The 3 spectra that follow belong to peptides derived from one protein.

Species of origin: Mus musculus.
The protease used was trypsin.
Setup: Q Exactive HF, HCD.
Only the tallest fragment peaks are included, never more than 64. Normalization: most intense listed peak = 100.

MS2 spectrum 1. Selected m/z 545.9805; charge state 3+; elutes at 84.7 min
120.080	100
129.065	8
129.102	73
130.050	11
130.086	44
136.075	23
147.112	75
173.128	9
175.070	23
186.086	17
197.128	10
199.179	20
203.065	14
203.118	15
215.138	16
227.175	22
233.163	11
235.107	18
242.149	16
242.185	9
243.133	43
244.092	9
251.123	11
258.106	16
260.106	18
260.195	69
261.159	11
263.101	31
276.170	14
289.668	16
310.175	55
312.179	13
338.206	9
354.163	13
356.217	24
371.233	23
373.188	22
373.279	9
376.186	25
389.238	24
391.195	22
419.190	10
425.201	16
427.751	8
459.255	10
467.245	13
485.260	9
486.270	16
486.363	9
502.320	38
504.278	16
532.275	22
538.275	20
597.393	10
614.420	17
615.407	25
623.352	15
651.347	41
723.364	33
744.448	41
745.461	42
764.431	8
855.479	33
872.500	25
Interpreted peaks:
147.112 y1+
260.195 y2+
389.238 y3+
502.320 y4+
615.407 y5+
744.448 y6+
872.500 y7+
276.170 b2+
391.195 b3+
651.347 b5+
764.431 b6+
129.102 y1-H2O+
130.086 y1-NH3+
242.185 y2-H2O+
597.393 y5-H2O+
855.479 y7-NH3+
427.751 y7-H2O++
373.188 b3-H2O+
623.352 a5+
199.179 int(LI-CO)
215.138 int(EI-CO)
227.175 int(LI)
233.163 int(FL-CO)
235.107 int(DF-CO)
242.149 int(IQ)
243.133 int(EI)
258.106 int(QE)
261.159 int(FL)
263.101 int(DF)
338.206 int(EIL-H2O)
356.217 int(EIL)
376.186 int(DFL)
485.260 int(EILE)
504.278 int(KDFL)
120.080 imm(F)
Top candidate: FKDFLIQEILELK (prob. 0.95)
Probably co-isolated: FMQDASDVMQLLLK [z=3] - y3+ 373.279, y4+ 486.363, y5+ 614.420, y6+ 745.461

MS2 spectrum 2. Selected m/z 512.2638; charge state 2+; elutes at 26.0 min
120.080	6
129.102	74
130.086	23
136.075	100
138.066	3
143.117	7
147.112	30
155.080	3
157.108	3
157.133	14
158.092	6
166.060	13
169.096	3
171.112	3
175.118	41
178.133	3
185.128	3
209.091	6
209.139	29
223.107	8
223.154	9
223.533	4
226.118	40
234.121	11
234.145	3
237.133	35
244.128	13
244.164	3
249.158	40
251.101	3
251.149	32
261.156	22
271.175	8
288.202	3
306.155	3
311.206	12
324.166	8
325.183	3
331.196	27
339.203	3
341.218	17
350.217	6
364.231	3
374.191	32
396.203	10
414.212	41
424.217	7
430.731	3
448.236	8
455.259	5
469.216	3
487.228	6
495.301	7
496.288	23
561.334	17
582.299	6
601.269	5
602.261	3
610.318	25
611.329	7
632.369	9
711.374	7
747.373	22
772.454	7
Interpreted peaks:
147.112 y1+
261.156 y2+
424.217 y3+
610.318 y5+
747.373 y6+
374.191 y6++
430.731 y7++
414.212 b3+
129.102 y1-H2O+
130.086 y1-NH3+
244.128 y2-NH3+
396.203 b3-H2O+
582.299 b5-H2O+
249.158 a2+
306.155 int(HVS-H2O)
324.166 int(HVS)
350.217 int(LHV)
487.228 int(HVSY)
136.075 imm(Y)
Top candidate: YLHVSYNK (prob. 0.99)

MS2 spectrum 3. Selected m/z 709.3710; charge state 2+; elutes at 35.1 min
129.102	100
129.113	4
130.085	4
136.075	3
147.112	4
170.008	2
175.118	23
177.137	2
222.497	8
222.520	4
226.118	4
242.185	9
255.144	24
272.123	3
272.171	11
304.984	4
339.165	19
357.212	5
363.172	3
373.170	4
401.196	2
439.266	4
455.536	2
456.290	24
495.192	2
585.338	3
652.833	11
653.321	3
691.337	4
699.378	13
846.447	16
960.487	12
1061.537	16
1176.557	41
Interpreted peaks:
175.118 y1+
456.290 y4+
585.338 y5+
699.378 y6+
846.447 y7+
960.487 y8+
1061.537 y9+
1176.557 y10+
652.833 y11++
242.185 b2+
357.212 b3+
439.266 y4-NH3+
129.113 imm(R)
Top candidate: IKDTNFNEPAIR (prob. 0.99)

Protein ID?
NACHT, LRR and PYD domains-containing protein 4F (Nlrp4f, Q66X05).

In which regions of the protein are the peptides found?
FKDFLIQEILELK (25-37), IKDTNFNEPAIR (640-651), YLHVSYNK (817-824).

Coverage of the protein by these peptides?
33 of 959 residues; coverage 3%.